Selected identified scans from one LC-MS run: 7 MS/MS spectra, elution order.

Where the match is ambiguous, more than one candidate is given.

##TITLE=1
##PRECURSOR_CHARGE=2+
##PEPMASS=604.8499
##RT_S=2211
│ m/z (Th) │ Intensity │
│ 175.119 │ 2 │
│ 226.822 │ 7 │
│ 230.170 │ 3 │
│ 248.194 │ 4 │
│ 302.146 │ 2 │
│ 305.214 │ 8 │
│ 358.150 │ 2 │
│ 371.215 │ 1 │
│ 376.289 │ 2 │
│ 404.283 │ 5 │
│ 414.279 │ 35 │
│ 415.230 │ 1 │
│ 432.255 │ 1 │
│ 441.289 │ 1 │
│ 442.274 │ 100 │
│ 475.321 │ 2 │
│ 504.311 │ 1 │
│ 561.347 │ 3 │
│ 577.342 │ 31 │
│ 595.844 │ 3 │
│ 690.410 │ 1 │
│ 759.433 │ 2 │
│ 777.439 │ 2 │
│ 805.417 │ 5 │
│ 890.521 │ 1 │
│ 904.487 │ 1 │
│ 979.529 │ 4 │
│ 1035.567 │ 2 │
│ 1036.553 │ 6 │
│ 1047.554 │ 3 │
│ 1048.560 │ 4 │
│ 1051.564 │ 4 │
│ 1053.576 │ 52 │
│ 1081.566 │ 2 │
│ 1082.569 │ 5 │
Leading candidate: (+304.21)-VAQSSLGSR, fairly high, 90%
Calculated mass: 1207.6845 Da | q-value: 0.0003 | Protein: Hypothetical abductin-like protein (Bd0416, Q6MQP4)
Ions assigned:
175.119,y1
302.146,y3-NH3
305.214,whole tag
376.289,a1
404.283,b1
415.230,y4-NH3
432.255,y4
475.321,b2
595.844,prec-H2O^2
690.410,b4
759.433,b5-H2O
777.439,b5
805.417,y8
890.521,b6

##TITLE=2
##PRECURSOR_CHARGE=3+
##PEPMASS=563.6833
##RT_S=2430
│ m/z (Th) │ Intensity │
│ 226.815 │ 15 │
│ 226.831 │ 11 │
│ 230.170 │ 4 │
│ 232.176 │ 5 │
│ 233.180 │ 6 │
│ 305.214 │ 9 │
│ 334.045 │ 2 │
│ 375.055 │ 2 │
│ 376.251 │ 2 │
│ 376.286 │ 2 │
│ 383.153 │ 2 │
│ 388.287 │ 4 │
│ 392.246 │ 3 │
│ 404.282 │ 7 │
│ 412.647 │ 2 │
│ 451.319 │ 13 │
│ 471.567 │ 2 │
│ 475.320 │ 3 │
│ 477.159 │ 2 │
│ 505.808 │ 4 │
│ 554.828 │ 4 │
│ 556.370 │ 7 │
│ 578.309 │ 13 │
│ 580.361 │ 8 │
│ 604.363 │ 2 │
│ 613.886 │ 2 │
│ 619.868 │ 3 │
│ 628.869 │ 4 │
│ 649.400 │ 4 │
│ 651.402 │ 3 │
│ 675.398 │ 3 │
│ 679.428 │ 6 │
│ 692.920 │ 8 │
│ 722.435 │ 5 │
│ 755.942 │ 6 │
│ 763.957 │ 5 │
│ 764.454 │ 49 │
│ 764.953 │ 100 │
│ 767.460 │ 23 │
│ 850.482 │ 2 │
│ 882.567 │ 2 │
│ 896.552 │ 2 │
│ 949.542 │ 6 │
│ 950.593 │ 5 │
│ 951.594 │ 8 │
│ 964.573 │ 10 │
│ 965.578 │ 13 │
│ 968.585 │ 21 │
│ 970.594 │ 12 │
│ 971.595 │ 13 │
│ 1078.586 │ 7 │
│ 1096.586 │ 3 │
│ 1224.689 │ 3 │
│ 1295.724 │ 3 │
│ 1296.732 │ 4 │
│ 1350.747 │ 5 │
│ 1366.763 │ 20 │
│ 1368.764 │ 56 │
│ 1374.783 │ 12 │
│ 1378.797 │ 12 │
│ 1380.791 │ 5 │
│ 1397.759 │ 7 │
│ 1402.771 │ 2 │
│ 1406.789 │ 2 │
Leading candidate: (+304.21)-SADK(+304.21)VEK(+304.21), fairly high, 90%
Calculated mass: 1688.0290 Da | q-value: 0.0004 | Protein: Uncharacterized protein (Bd0150, Q6MRD7)
Ions assigned:
305.214,whole tag
392.246,b1
451.319,y1
505.808,b4^2
556.370,y4^2
578.309,b3
580.361,y2
613.886,y5^2
619.868,b6^2
649.400,y6^2
679.428,y3

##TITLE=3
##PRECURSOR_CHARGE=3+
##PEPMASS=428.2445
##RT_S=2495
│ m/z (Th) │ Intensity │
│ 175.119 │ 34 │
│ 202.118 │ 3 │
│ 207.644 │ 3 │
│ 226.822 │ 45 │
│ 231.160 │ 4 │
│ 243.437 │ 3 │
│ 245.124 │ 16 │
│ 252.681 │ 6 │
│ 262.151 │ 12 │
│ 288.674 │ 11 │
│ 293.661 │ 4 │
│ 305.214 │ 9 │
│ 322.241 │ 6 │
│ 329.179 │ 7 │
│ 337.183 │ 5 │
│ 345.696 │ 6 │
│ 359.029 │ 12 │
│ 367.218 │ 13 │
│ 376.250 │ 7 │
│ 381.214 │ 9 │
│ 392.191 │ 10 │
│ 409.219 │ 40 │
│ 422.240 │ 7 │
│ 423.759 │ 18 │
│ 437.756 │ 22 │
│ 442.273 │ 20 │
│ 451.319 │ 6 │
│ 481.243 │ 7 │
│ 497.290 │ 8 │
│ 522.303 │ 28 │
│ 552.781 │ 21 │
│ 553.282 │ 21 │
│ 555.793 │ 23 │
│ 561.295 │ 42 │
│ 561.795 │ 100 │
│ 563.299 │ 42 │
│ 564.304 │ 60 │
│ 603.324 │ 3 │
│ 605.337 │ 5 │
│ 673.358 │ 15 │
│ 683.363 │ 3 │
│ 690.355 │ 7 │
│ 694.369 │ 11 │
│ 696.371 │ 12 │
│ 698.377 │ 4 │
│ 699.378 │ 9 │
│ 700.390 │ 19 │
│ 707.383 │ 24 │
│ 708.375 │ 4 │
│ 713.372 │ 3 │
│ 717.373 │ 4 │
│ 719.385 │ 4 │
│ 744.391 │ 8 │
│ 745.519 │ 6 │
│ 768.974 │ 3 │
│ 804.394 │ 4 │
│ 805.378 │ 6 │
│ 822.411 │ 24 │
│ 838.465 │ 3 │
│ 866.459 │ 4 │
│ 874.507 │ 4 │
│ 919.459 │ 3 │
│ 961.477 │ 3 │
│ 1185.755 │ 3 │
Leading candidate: (+304.21)-RDNALFSR, high, 99%
Calculated mass: 1281.7114 Da | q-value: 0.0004 | Protein: Transglycosylase SLT domain-containing protein (Bd1220, Q6MNM6)
Ions assigned:
175.119,y1
231.160,b1^2
245.124,y2-NH3
262.151,y2
288.674,b2^2
305.214,whole tag
337.183,b3-NH3^2
345.696,b3^2
381.214,b4^2
392.191,y3-NH3
409.219,y3
422.240,prec-H2O^3
437.756,b5^2
522.303,y4
673.358,b3-NH3
690.355,y6-NH3
707.383,y6
744.391,b4-NH3
804.394,y7-H2O
805.378,y7-NH3
822.411,y7
874.507,b5

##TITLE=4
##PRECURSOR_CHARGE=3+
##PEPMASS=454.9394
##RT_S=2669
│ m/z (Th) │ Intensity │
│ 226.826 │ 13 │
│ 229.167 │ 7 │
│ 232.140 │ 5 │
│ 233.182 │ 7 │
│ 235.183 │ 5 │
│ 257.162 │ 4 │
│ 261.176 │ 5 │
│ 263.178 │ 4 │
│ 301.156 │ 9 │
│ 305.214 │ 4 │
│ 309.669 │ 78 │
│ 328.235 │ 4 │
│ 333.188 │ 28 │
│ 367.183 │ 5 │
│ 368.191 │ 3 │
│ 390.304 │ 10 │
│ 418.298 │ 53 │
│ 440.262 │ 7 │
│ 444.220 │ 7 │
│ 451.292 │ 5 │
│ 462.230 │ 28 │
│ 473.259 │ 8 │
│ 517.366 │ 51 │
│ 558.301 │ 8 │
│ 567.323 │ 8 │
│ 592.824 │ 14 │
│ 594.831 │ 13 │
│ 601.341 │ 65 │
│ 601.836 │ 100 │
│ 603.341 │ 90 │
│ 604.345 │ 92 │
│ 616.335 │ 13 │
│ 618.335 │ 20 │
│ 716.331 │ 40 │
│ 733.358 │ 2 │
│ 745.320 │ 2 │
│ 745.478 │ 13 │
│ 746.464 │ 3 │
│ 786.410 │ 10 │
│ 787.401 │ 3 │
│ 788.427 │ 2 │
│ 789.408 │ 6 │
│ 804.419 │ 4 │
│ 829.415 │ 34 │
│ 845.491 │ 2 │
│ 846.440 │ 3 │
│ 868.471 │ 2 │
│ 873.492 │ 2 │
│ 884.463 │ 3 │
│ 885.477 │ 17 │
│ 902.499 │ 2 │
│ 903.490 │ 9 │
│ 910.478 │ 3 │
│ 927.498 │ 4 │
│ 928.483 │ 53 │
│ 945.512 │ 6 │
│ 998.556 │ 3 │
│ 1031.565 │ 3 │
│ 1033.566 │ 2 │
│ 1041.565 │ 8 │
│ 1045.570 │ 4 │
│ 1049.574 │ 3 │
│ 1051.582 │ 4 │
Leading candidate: (+304.21)-IVIDRETGR, high, 99%
Calculated mass: 1361.7952 Da | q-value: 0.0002 | Protein: Putative RNA-binding protein (rbpA, Q6MN64)
Ions assigned:
232.140,y2
301.156,y5-NH3^2
305.214,whole tag
309.669,y5^2
333.188,y3
367.183,y6^2
390.304,a1
418.298,b1
444.220,y4-H2O
451.292,b5^2
462.230,y4
473.259,y8^2
517.366,b2
618.335,y5
716.331,y6-NH3
733.358,y6
745.478,b4
829.415,y7-NH3
846.440,y7
927.498,y8-H2O
928.483,y8-NH3
945.512,y8

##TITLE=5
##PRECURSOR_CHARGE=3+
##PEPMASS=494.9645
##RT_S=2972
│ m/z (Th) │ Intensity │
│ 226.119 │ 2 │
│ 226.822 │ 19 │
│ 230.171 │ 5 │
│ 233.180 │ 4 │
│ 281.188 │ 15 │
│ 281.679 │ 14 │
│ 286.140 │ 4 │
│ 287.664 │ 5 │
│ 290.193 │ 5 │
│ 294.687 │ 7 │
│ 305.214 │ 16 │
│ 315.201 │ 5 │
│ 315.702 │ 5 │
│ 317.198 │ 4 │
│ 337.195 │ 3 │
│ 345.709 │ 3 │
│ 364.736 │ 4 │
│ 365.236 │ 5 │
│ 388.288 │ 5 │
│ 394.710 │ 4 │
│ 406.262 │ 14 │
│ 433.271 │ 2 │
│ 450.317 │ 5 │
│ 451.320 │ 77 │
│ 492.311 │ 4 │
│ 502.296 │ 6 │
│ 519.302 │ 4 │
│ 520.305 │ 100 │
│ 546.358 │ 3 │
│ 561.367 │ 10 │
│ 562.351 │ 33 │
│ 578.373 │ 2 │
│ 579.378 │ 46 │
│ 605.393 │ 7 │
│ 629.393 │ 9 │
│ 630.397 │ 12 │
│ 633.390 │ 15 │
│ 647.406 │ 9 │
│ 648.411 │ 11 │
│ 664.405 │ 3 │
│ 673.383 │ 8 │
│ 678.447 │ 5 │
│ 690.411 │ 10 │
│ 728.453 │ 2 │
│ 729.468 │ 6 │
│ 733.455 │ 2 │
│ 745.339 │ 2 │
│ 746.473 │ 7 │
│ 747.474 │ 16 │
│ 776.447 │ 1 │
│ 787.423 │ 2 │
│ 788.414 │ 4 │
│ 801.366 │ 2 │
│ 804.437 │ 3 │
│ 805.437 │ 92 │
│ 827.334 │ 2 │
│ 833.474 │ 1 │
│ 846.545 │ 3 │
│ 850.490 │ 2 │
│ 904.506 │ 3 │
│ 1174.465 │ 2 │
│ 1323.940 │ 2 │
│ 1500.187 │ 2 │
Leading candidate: (+304.21)-TNLGDVQK(+304.21), high, 99%
Calculated mass: 1481.8699 Da | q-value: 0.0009 | Protein: ATP-binding protein of ABC transporter (gldA, Q6MP43)
Ions assigned:
281.679,y2-NH3^2
286.140,internal-LGD
290.193,y2^2
305.214,whole tag
406.262,b1
451.320,y1
492.311,a2
502.296,b2-H2O
520.305,b2
561.367,y2-H2O
562.351,y2-NH3
579.378,y2
605.393,a3
633.390,b3
673.383,b4-NH3
678.447,y3
690.411,b4
776.447,y4-NH3
787.423,b5-H2O
788.414,b5-NH3
805.437,b5
833.474,y5-NH3
850.490,y5
904.506,b6

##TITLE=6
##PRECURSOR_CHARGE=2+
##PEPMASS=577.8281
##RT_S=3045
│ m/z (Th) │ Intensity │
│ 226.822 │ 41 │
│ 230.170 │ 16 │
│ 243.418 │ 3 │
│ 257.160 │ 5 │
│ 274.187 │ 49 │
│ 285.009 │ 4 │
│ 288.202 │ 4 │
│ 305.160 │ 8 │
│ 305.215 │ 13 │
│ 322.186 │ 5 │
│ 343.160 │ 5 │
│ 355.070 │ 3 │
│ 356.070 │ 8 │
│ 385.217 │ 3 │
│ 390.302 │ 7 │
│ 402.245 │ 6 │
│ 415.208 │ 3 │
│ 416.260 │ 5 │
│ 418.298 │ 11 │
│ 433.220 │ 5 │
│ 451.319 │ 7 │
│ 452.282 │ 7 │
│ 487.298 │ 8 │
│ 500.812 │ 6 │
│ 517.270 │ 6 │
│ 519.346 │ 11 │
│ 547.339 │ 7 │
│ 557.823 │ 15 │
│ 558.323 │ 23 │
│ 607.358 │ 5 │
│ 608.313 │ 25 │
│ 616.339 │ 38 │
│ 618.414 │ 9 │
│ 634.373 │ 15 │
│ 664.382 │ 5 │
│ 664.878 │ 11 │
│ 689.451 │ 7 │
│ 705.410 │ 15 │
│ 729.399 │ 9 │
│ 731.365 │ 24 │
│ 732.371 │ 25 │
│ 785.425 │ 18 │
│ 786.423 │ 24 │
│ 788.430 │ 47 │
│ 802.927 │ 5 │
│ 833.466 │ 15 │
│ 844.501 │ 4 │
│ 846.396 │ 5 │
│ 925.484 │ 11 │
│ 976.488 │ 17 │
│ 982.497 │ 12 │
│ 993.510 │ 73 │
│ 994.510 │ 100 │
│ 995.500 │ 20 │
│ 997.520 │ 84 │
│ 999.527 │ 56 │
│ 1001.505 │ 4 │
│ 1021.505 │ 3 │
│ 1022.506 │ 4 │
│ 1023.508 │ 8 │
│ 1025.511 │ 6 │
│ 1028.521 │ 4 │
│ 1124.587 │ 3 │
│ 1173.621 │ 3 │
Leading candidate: (+304.21)-LESAQFR, fairly high, 90%
Calculated mass: 1153.6416 Da | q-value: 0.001 | Protein: MurD protein (murD, Q6MRM3)
Ions assigned:
305.160,y2-NH3
305.215,whole tag
322.186,y2
390.302,a1
418.298,b1
433.220,y3-NH3
519.346,a2
547.339,b2
608.313,y5
634.373,b3
705.410,b4
833.466,b5
Further peaks fit a co-eluting peptide: (+304.21)-FK(+304.21)DDVNEVR [z=3] - y2 274.187, y4 517.270, y5 616.339, y6 731.365, y7 846.396

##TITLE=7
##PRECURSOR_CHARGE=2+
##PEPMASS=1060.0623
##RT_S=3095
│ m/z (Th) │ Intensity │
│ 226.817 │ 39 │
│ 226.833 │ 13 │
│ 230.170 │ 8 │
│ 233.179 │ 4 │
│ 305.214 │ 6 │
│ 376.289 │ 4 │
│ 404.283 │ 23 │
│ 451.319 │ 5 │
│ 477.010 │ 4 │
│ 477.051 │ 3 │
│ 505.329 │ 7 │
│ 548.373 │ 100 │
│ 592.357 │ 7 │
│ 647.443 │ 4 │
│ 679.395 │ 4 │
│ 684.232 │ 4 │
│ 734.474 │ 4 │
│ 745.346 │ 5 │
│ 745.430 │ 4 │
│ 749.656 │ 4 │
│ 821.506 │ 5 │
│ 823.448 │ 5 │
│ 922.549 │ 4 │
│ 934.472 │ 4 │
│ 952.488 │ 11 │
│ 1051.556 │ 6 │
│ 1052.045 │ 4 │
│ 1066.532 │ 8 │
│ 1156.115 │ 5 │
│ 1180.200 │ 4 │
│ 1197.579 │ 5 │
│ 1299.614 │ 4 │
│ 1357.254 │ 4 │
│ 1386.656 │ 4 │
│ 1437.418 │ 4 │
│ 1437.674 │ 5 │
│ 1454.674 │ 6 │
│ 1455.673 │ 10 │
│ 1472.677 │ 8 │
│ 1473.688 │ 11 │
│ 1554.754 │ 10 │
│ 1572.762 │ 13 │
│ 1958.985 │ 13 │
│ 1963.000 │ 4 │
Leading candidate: (+304.21)-VTSSGSENMTSSVPK(+304.21), high, 99%
Calculated mass: 2118.1124 Da | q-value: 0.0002 | Protein: Xaa-Pro aminopeptidase (pepP, Q6MR92)
Ions assigned:
305.214,whole tag
376.289,a1
404.283,b1
451.319,y1
505.329,b2
548.373,y2
592.357,b3
647.443,y3
679.395,b4
734.474,y4
821.506,y5
823.448,b6
922.549,y6
934.472,b7-H2O
952.488,b7
1051.556,prec-NH3^2
1066.532,b8
1197.579,b9
1454.674,b12-H2O
1455.673,b12-H2O isotope
1472.677,b12
1473.688,b12 isotope

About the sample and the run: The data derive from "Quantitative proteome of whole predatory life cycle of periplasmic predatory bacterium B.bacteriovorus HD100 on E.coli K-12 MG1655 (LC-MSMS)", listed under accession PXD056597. Organism(s): Bdellovibrio bacteriovorus HD100. The peptides result from digestion with trypsin. MS/MS acquired on Orbitrap Fusion Lumos.